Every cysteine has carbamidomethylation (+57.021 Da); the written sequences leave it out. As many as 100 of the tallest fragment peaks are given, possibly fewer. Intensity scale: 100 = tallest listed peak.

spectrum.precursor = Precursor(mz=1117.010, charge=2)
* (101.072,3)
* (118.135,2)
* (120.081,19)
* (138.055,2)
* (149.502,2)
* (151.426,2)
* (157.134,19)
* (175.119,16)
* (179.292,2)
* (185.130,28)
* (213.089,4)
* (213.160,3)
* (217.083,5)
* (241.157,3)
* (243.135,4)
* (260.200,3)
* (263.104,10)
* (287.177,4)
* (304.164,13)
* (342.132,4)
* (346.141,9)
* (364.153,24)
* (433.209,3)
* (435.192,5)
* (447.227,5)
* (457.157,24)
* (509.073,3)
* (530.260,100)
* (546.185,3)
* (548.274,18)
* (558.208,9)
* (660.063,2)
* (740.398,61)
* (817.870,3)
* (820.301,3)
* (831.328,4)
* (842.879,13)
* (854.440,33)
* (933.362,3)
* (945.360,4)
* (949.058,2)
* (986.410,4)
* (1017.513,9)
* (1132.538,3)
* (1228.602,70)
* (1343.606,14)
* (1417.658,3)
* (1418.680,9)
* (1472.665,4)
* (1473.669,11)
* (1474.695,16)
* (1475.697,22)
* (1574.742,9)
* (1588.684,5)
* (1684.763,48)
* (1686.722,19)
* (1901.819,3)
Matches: {"AIFDTPDEDPNYNPLPEER with an M+1 precursor": "90%"}
Chemical formula: C98H142N24O36
Theoretical neutral mass: 2231.0019 Da
Matched intensity: 76%
Source protein: Derlin-2 (DERL2, Q9GZP9)
Residues whose order the peaks leave open: A1-I2, F3-D4, P6-D7, E8-D9, P10-N11, P14-L15
Assignments: 530.260 y4, 1228.602 y10, 740.398 y6, 1684.763 y14, 854.440 y7, 185.130 b2, 364.153 int. FDT, 457.157 int. PDED, 157.134 a2, 120.081 Imm-F, 548.274 b5, 175.119 y1, 304.164 y2, 842.879 y14^2+, 1473.669 y12 isotope, 263.104 int. FD, 346.141 int. FDT-H2O, 1017.513 y8, 217.083 int. DT, 447.227 b4, 213.089 int. PD, 1472.665 y12, 986.410 b9-H2O, 342.132 int. PDE, 433.209 y3

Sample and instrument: In terms of species, the sample is from Homo sapiens. Sample details: strain: HMEC; material: cell line. Protein digestion was performed with trypsin. Peptide fragmentation: HCD.